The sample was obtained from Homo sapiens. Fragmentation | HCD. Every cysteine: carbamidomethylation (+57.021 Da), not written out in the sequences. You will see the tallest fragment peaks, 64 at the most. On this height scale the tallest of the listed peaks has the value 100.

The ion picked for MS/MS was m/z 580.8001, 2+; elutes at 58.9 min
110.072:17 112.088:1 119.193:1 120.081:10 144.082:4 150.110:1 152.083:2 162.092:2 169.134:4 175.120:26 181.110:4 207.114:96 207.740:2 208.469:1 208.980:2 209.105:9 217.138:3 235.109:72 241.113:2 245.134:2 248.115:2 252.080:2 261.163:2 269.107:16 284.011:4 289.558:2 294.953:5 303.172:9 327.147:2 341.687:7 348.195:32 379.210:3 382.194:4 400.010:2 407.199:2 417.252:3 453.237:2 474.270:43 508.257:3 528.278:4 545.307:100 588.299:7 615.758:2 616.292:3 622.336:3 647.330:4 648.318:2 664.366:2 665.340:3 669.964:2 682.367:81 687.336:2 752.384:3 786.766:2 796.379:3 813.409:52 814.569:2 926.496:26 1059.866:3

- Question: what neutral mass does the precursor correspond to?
  1159.586 Da, which is the difference m/z − 1.00728 multiplied by 2.

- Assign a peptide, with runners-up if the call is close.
  - SFLMHAGLER [0.99]

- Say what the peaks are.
  175.120 (y1) | 417.252 (y3) | 474.270 (y4) | 545.307 (y5) | 682.367 (y6) | 341.687 (y6²⁺) | 813.409 (y7) | 926.496 (y8) | 235.109 (b2) | 348.195 (b3) | 616.292 (b5) | 687.336 (b6) | 528.278 (y5-NH3) | 665.340 (y6-NH3) | 796.379 (y7-NH3) | 207.114 (a2) | 588.299 (a5) | 181.110 (internal-HA-CO) | 209.105 (internal-HA) | 217.138 (internal-LM-CO) | 241.113 (internal-MH-CO) | 245.134 (internal-LM) | 261.163 (internal-FL) | 269.107 (internal-MH) | 379.210 (internal-HAGL) | 382.194 (internal-LMH) | 110.072 (H immonium) | 112.088 (R-NH3 immonium) | 120.081 (F immonium)

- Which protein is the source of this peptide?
  Zinc transporter ZIP9 (SLC39A9, Q9NUM3), residues 195 to 204.

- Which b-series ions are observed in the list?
  b2, b3, b5 and b6.

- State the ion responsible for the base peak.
  m/z 545.307 is labelled y5, which refers to the last 5 residues (AGLER), charge 1+.